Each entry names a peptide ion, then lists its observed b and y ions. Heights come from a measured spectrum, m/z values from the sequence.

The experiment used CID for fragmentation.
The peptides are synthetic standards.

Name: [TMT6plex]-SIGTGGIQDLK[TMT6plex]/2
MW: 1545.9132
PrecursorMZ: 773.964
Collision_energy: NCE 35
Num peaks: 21
317.202 13 b1
376.276 14 y1
430.286 9 b2
487.308 6 b3
489.360 84 y2
588.355 9 b4
604.387 12 y3
615.866 3 y10++
645.377 5 b5
702.398 7 b6
732.445 13 y4
815.482 12 b7
845.529 2 y5
902.551 6 y6
943.541 9 b8
959.572 16 y7
1058.568 100 b9
1060.620 8 y8
1117.641 27 y9
1171.652 13 b10
1230.725 12 y10

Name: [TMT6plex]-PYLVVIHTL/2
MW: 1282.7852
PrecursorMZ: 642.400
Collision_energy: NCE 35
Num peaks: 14
233.150 2 y2
370.208 14 y3
397.760 3 y7++
483.293 5 y4
490.286 2 b2
526.329 61 b7++
576.853 100 b8++
582.361 4 y5
603.370 7 b3
681.429 1 y6
702.439 20 b4
801.507 52 b5
914.591 90 b6
1051.650 4 b7

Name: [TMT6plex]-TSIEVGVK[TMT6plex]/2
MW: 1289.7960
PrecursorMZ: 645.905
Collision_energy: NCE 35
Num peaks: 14
331.218 25 b1
376.276 64 y1
418.250 31 b2
475.344 18 y2
531.334 52 b3
532.366 100 y3
631.434 96 y4
660.377 97 b4
759.445 58 b5
760.477 80 y5
816.466 31 b6
873.561 27 y6
915.535 46 b7
960.593 52 y7

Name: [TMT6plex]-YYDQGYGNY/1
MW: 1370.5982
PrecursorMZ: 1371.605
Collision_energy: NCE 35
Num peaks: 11
393.234 4 b1
556.297 13 b2
573.230 3 y5
671.324 100 b3
701.289 1 y6
799.382 29 b4
856.404 30 b5
979.379 2 y8
1019.467 48 b6
1076.489 25 b7
1190.532 59 b8

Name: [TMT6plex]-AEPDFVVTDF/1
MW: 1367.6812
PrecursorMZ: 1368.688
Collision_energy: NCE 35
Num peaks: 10
430.250 15 b2
527.303 1 b3
642.330 60 b4
789.398 32 b5
888.466 54 b6
939.446 5 y8
987.535 48 b7
1068.488 2 y9
1088.583 13 b8
1203.609 100 b9

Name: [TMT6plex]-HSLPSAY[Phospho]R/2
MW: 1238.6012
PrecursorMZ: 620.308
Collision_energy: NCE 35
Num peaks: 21
175.119 3 y1
288.613 1 y4++
332.703 3 b4++
337.139 1 y5++
367.229 45 b1
376.219 23 b5++
411.737 6 b6++
418.149 13 y2
437.197 4 y7++
454.261 36 b2
489.186 8 y3
533.252 17 b7++
567.345 97 b3
576.218 22 y4
664.398 3 b4
673.271 100 y5
751.430 7 b5
786.355 29 y6
822.467 11 b6
873.387 64 y7
1065.497 21 b7

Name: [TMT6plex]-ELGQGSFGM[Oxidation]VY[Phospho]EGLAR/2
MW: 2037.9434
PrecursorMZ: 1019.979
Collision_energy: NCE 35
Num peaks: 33
359.240 32 y3
416.262 24 y4
472.297 19 b2
529.318 17 b3
545.304 9 y5
546.233 7 y9++
619.767 3 y10++
657.377 34 b4
663.283 2 y11++
691.794 3 y12++
714.398 16 b5
755.823 2 y13++
784.334 7 y14++
788.334 17 y6
801.430 31 b6
840.876 6 y15++
887.402 17 y7
948.499 100 b7
1005.520 11 b8
1034.438 3 y8
1091.459 27 y9
1152.556 10 b9
1238.528 16 y10
1251.624 16 b10
1325.560 9 y11
1382.581 16 y12
1494.654 7 b11
1510.640 1 y13
1567.661 14 y14
1623.696 13 b12
1680.745 12 y15
1793.802 6 b14
1864.839 14 b15